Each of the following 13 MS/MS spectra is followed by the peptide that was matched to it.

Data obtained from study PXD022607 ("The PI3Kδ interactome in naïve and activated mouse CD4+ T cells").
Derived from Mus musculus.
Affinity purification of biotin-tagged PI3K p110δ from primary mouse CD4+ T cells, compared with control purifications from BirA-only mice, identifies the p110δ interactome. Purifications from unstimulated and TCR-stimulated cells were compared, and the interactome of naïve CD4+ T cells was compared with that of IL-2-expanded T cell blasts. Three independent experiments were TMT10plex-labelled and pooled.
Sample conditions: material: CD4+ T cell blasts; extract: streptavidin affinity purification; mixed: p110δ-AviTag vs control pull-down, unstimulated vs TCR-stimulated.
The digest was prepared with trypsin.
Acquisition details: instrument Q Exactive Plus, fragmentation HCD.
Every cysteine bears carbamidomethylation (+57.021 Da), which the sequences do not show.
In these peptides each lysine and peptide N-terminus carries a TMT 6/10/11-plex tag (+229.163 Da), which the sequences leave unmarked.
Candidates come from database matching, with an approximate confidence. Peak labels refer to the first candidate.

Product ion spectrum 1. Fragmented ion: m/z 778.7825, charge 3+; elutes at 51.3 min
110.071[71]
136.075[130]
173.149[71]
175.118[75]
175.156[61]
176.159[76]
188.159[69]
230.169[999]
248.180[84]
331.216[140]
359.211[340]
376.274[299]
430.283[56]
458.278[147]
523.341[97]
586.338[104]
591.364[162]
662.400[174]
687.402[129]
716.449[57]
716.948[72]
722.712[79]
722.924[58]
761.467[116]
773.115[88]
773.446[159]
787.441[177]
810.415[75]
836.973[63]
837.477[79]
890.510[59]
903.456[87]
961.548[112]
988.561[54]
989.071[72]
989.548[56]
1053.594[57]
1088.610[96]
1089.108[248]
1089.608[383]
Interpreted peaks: tag ion (230.169), a1 (331.216), b1 (359.211), y1 (376.274), a2 (430.283), b2 (458.278), b3 (586.338), y3 (591.364), y4 (662.400), b8 2+ (687.402), y9 2+ (716.449), y9 2+ M+1 (716.948), b9 2+ (722.924), y5 (761.467), precursor-NH3 3+ (773.115), precursor-NH3 3+ M+1 (773.446), b10 2+ (787.441), b11 2+ (836.973), b11 2+ M+1 (837.477), y6 (890.510), b6 (903.456), y7 (961.548), y14 2+ (988.561), y14 2+ M+1 (989.071)
Top candidate: EVQTSELKAEVASQK
ID confidence: confident
Other possibilities: nothing close
Mods: only the fixed ones
Monoisotopic mass: 2333.3411 Da
Species: Mus musculus

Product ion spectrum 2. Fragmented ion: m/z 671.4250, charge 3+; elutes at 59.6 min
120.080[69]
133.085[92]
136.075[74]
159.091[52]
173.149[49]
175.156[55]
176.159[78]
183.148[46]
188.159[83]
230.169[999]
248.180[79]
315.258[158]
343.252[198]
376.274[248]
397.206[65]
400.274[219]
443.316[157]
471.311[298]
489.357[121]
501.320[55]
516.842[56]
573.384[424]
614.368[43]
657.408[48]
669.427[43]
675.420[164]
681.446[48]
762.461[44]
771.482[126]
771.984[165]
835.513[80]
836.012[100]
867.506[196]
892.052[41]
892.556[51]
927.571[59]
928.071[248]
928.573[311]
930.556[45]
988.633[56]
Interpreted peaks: tag ion (230.169), a1 (315.258), b1 (343.252), y1 (376.274), int(PLAD) (397.206), b2 (400.274), a3 (443.316), b3 (471.311), y2 (489.357), y5 2+ (516.842), y6 2+ (573.384), y4-H2O (657.408), b9 2+ (669.427), y4 (675.420), b5 (681.446), b11 2+ (762.461), y10 2+ (771.482), y10 2+ M+1 (771.984), y12 2+ (835.513), y12 2+ M+1 (836.012), b7 (867.506)
Top candidate: LGAPLADIKGELK
ID confidence: confident
Other possibilities: nothing close
Mods: only the fixed ones
Monoisotopic mass: 2011.2650 Da
Species: Mus musculus

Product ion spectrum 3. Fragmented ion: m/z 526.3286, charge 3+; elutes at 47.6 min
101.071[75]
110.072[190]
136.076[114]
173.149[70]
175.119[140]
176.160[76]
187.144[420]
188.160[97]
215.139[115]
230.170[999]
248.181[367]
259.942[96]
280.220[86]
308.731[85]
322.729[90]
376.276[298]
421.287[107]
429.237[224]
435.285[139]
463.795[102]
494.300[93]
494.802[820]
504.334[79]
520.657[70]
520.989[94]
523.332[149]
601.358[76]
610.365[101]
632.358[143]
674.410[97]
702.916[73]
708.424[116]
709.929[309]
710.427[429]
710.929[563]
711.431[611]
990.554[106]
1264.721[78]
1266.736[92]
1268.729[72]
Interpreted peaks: immonium Q (101.071), tag ion (230.170), b2 2+ (322.729), y1 (376.276), b4 2+ (435.285), b5 2+ (463.795), y2 (504.334), precursor-NH3 3+ (520.657), precursor-NH3 3+ M+1 (520.989), b7 2+ (601.358), y4 (708.424), y7 (990.554)
Top candidate: KGPQGFQK
ID confidence: fairly confident
Other possibilities: nothing close
Mods: only the fixed ones
Monoisotopic mass: 1575.9705 Da
Species: Mus musculus

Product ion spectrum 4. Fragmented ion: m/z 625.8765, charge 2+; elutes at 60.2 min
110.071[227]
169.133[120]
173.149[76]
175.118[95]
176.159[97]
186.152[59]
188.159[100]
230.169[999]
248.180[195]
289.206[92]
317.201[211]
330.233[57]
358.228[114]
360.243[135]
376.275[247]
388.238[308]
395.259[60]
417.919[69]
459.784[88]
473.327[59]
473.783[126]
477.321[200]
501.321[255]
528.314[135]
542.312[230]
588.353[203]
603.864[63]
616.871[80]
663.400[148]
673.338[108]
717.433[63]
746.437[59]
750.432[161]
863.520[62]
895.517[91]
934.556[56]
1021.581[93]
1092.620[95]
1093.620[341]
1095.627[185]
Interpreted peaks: tag ion (230.169), a1 (289.206), b1 (317.201), a2 (360.243), y1 (376.275), b2 (388.238), a3 (473.327), y2 (477.321), b3 (501.321), b4 (588.353), precursor-H2O 2+ (616.871), y3 (663.400), y4 (750.432), y5 (863.520), y6 (934.556)
Top candidate: SALSWTK
ID confidence: confident
Other possibilities: nothing close
Mods: only the fixed ones
Monoisotopic mass: 1249.7436 Da
Species: Mus musculus

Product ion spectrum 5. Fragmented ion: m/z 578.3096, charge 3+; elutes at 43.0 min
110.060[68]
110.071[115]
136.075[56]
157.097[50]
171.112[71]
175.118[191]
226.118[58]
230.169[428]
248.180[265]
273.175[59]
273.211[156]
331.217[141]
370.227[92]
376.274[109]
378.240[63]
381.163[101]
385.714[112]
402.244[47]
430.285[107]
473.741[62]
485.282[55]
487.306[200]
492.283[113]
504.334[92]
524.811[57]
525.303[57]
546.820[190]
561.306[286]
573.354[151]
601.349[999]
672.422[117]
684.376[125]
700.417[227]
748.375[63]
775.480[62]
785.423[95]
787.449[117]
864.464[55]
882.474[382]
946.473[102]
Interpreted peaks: y1 (175.118), tag ion (230.169), b1 (331.217), y3 (402.244), b2 (430.285), y8 2+ (473.741), y4-CH4SO (485.282), b3 (487.306), a4 (573.354), b4 (601.349), a5 (672.422), y6-CH4SO (684.376), b5 (700.417), y6 (748.375), y7-CH4SO (785.423), b6 (787.449), y8-CH4SO (882.474), y8 (946.473)
Top candidate: TVGNVSPTAQM(+15.99)VQR
ID confidence: confident
Other possibilities: nothing close
Mods: oxidation on M11
Monoisotopic mass: 1731.9141 Da
Species: Mus musculus

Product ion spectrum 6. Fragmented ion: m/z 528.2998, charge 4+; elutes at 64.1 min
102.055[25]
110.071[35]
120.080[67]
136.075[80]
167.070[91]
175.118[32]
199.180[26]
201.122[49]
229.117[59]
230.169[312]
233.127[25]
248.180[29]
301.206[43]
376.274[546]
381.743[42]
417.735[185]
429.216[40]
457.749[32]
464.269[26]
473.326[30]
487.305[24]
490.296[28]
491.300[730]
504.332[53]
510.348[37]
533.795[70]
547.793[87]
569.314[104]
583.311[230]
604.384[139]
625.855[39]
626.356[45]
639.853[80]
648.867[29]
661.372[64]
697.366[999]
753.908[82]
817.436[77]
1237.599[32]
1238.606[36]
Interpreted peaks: immonium Y (136.075), int(LD-CO) (201.122), int(LD) (229.117), tag ion (230.169), b1 (301.206), y1 (376.274), b5 2+ (417.735), b6-NH3 2+ (457.749), b2 (464.269), y2 (491.300), b7 2+ (547.793), b8 2+ (583.311), y3 (604.384), b9 2+ (639.853), b10 2+ (697.366), b11 2+ (753.908), b5-NH3 (817.436)
Top candidate: AYVRDPYALDLIDK
ID confidence: confident
Other possibilities: nothing close
Mods: only the fixed ones
Monoisotopic mass: 2109.1876 Da
Species: Mus musculus

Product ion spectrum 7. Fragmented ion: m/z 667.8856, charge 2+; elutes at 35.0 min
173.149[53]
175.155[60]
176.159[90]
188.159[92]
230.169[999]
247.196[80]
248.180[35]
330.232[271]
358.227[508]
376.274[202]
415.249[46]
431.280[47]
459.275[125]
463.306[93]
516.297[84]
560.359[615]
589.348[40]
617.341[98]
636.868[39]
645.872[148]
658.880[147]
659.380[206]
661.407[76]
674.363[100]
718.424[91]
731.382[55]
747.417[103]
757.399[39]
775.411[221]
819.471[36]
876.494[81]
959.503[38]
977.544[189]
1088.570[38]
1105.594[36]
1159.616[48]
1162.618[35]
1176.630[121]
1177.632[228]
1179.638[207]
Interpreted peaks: tag ion (230.169), a1 (330.232), b1 (358.227), y1 (376.274), a2 (431.280), b2 (459.275), y2 (463.306), b3 (516.297), y3 (560.359), a4 (589.348), b4 (617.341), precursor-H2O 2+ (658.880), precursor-H2O 2+ M+1 (659.380), y4 (661.407), b5 (674.363), y5 (718.424), a6 (747.417), b6-H2O (757.399), b6 (775.411), y6 (819.471), y7 (876.494), b8 (959.503), y8 (977.544)
Top candidate: QTGTGTPSK
ID confidence: confident
Other possibilities: nothing close
Mods: only the fixed ones
Monoisotopic mass: 1333.7607 Da
Species: Mus musculus

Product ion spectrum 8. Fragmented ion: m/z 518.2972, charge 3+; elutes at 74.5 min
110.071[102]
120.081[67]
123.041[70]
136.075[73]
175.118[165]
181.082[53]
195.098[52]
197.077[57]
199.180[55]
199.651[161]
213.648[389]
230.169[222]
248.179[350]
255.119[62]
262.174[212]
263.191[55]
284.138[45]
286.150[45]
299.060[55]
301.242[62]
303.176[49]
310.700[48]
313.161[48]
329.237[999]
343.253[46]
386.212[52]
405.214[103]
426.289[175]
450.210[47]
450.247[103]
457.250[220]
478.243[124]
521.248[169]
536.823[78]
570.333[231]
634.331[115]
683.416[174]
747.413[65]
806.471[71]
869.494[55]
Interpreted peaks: y1 (175.118), tag ion (230.169), y2-NH3 (286.150), a1 (301.242), y2 (303.176), b1 (329.237), y3-CH4SO (386.212), b2 (426.289), y3 (450.210), y4-CH4SO (457.250), int(PPPW) (478.243), y4 (521.248), y5-CH4SO (570.333), y5 (634.331), y6-CH4SO (683.416), y6 (747.413), b5 (806.471), y7-CH4SO (869.494)
Top candidate: VPPPWLIAM(+15.99)QR
ID confidence: confident
Other possibilities: nothing close
Mods: oxidation on M9
Monoisotopic mass: 1551.8798 Da
Species: Mus musculus

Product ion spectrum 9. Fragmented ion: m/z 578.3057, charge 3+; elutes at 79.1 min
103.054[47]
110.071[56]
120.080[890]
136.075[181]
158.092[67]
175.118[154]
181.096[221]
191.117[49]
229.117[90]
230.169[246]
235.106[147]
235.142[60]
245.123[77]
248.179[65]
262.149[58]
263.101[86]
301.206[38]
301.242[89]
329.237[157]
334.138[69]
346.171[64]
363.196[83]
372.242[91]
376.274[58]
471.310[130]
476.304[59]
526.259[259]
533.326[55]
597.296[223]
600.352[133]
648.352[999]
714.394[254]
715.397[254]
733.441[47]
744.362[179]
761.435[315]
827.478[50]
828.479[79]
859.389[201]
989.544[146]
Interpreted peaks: immonium F (120.080), immonium Y (136.075), y1-NH3 (158.092), y1 (175.118), int(DI) (229.117), tag ion (230.169), int(AY) (235.106), y2-NH3 (245.123), y2 (262.149), int(DF) (263.101), a1 (301.242), b1 (329.237), int(DFA) (334.138), y3-NH3 (346.171), y3 (363.196), b2 (476.304), y4 (526.259), b3 (533.326), y5 (597.296), b4 (648.352), a5 (733.441), y6 (744.362), b5 (761.435), y7 (859.389), b7 (989.544)
Top candidate: VFGDILDFAYTSR
ID confidence: confident
Other possibilities: nothing close
Mods: only the fixed ones
Monoisotopic mass: 1731.9035 Da
Species: Mus musculus

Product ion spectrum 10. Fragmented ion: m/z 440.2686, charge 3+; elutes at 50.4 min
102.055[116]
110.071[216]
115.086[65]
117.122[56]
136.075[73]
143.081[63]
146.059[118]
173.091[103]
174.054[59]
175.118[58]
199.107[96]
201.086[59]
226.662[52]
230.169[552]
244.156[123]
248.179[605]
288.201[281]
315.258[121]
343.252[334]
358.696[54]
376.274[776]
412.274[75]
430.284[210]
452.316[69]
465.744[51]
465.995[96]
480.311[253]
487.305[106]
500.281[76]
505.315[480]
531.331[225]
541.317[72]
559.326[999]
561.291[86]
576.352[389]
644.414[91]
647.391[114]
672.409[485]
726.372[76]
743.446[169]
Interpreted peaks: immonium E (102.055), int(AA-CO) (115.086), int(AA) (143.081), int(AE-CO) (173.091), int(AE) (201.086), tag ion (230.169), y2-H2O 2+ (244.156), a1 (315.258), b1 (343.252), y1 (376.274), b2-H2O (412.274), b2 (430.284), y2-H2O (487.305), y2 (505.315), a3 (531.331), b3-H2O (541.317), b3 (559.326), y3 (576.352), a4 (644.414), y4 (647.391), b4 (672.409), b5 (743.446)
Top candidate: LSELAAEK
ID confidence: confident
Other possibilities: nothing close
Mods: only the fixed ones
Monoisotopic mass: 1317.7910 Da
Species: Mus musculus

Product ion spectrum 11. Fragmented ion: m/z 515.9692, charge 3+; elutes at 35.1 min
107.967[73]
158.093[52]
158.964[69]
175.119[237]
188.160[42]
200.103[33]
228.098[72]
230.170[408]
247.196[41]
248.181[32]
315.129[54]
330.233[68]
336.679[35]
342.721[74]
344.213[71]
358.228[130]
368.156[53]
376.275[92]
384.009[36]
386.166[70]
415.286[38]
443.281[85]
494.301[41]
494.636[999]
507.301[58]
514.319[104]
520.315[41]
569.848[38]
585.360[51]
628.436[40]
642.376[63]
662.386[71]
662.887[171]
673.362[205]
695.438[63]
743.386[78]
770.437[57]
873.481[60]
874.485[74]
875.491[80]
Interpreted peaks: y1-NH3 (158.093), y1 (175.119), tag ion (230.170), b1 (344.213), a2 (415.286), b2 (443.281), precursor-CH4SO 3+ (494.636), b3 (514.319), b4 (585.360), b5 (642.376), y3-NH3 (662.386), b6 (770.437)
Top candidate: NVAAGQPM(+15.99)KR
ID confidence: confident
Other possibilities: nothing close
Mods: oxidation on M8
Monoisotopic mass: 1544.8863 Da
Species: Mus musculus

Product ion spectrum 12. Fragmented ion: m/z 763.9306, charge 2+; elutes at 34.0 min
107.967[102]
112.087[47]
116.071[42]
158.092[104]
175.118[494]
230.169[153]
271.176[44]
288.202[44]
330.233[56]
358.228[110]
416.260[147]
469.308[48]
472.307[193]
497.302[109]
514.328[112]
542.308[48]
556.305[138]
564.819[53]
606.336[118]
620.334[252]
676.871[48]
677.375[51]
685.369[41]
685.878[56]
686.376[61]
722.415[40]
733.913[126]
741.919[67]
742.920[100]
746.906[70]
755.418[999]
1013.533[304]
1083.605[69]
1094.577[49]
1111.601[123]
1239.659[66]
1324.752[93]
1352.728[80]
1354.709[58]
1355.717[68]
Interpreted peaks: immonium R-NH3 (112.087), y1-NH3 (158.092), y1 (175.118), tag ion (230.169), y2-NH3 (271.176), y2 (288.202), a1 (330.233), b1 (358.228), y3 (416.260), b2-NH3 (497.302), b2 (514.328), b8 2+ (556.305), b9 2+ (620.334), b10 2+ (676.871), b10 2+ M+1 (677.375), b4-NH3 (722.415), precursor-NH3 2+ (755.418), y9 (1013.533), a8 (1083.605), b8-NH3 (1094.577), b8 (1111.601), b9 (1239.659)
Top candidate: QRPQATAEQIR
ID confidence: confident
Other possibilities: nothing close
Mods: only the fixed ones
Monoisotopic mass: 1525.8528 Da

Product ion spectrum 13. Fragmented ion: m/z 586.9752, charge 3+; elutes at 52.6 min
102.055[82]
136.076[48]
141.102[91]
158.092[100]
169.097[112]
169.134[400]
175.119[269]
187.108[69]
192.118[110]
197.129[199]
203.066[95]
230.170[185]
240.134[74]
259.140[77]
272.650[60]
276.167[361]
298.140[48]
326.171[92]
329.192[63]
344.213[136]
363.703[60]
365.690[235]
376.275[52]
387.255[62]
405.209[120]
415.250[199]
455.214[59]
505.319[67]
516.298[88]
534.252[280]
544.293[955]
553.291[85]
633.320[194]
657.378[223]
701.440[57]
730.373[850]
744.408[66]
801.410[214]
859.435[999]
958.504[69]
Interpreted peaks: immonium E (102.055), int(AP-CO) (141.102), y1-NH3 (158.092), int(AP) (169.097), int(PV-CO) (169.134), y1 (175.119), int(PV) (197.129), int(SD) (203.066), tag ion (230.170), y2-NH3 (259.140), y2 (276.167), int(PVE) (326.171), b1 (344.213), y6 2+ (365.690), a2 (387.255), y3 (405.209), b2 (415.250), int(PVEE) (455.214), a3 (516.298), y4 (534.252), b3 (544.293), y5 (633.320), b4 (657.378), y6 (730.373), b5 (744.408), y7 (801.410), b6 (859.435), b7 (958.504)
Top candidate: NAEISDVAPVEETR
ID confidence: fairly confident
Other possibilities: nothing close
Mods: only the fixed ones
Monoisotopic mass: 1757.8998 Da
Species: Mus musculus